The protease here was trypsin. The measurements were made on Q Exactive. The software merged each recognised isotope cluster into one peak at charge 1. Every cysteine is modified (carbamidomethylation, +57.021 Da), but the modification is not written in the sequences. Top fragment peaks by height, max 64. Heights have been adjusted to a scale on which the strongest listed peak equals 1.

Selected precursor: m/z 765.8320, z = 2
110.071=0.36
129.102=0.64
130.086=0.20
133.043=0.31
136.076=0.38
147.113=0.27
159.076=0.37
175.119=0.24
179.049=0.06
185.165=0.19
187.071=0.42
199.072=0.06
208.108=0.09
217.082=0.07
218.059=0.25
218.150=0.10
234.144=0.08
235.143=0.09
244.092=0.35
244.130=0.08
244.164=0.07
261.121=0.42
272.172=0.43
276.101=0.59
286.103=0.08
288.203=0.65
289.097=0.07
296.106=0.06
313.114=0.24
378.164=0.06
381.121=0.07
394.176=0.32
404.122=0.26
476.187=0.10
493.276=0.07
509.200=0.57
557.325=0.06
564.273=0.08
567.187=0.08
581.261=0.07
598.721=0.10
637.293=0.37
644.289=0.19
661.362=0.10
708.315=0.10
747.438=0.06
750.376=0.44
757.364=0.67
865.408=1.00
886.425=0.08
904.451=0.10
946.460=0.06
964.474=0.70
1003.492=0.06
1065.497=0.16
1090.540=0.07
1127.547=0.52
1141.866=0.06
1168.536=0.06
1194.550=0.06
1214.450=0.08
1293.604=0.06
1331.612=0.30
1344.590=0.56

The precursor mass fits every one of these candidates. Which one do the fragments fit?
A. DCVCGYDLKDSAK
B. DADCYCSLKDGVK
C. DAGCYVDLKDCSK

C. Per candidate, the matched b and y ions number 3 for A, 4 for B and 17 for C.

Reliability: very high
Peak identities: 129.102 = y1-H2O | 130.086 = y1-NH3 | 133.043 = immonium C(cam) | 136.076 = immonium Y | 147.113 = y1 | 159.076 = a2 | 187.071 = b2 | 218.059 = internal GC | 234.144 = y2 | 244.092 = b3 | 244.130 = internal KD | 289.097 = internal AGC | 378.164 = internal YVD | 381.121 = internal GCY | 394.176 = y3 | 404.122 = b4 | 509.200 = y4 | 564.273 = y9²⁺ | 567.187 = b5 | 637.293 = y5 | 644.289 = y10²⁺ | 708.315 = y12²⁺ | 750.376 = y6 | 865.408 = y7 | 946.460 = y8-H2O | 964.474 = y8 | 1127.547 = y9 | 1344.590 = y11